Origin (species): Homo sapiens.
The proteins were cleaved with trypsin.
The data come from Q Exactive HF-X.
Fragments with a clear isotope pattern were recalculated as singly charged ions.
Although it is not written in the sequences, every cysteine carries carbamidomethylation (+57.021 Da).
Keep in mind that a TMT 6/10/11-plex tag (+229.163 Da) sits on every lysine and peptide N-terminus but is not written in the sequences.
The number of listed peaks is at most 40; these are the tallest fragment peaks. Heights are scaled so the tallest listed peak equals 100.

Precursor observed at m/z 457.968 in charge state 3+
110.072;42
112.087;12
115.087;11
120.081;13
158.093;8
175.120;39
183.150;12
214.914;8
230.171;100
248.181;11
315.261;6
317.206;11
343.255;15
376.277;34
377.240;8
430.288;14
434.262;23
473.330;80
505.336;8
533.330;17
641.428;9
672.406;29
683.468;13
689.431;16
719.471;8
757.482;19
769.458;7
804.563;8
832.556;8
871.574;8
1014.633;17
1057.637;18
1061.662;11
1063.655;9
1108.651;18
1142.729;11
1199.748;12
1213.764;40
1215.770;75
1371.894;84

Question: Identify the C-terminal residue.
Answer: Lysine (K).

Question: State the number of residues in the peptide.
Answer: Its length is 8 residues.

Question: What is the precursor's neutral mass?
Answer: Taking the proton mass 1.00728 off the m/z and then multiplying by 3 gives 1370.882 Da.

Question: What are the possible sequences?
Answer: FGVRPLPK - confident, 99%

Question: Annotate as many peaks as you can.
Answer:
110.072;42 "n/a"
112.087;12 "imm R-NH3"
115.087;11 "n/a"
120.081;13 "imm F"
158.093;8 "n/a"
175.120;39 "n/a"
183.150;12 "n/a"
214.914;8 "n/a"
230.171;100 "whole tag"
248.181;11 "n/a"
315.261;6 "n/a"
317.206;11 "n/a"
343.255;15 "n/a"
376.277;34 "y1"
377.240;8 "b1"
430.288;14 "n/a"
434.262;23 "b2"
473.330;80 "y2"
505.336;8 "a3"
533.330;17 "b3"
641.428;9 "n/a"
672.406;29 "b4-NH3"
683.468;13 "y4"
689.431;16 "b4"
719.471;8 "n/a"
757.482;19 "n/a"
769.458;7 "b5-NH3"
804.563;8 "n/a"
832.556;8 "n/a"
871.574;8 "n/a"
1014.633;17 "n/a"
1057.637;18 "n/a"
1061.662;11 "n/a"
1063.655;9 "n/a"
1108.651;18 "n/a"
1142.729;11 "n/a"
1199.748;12 "n/a"
1213.764;40 "n/a"
1215.770;75 "n/a"
1371.894;84 "parent"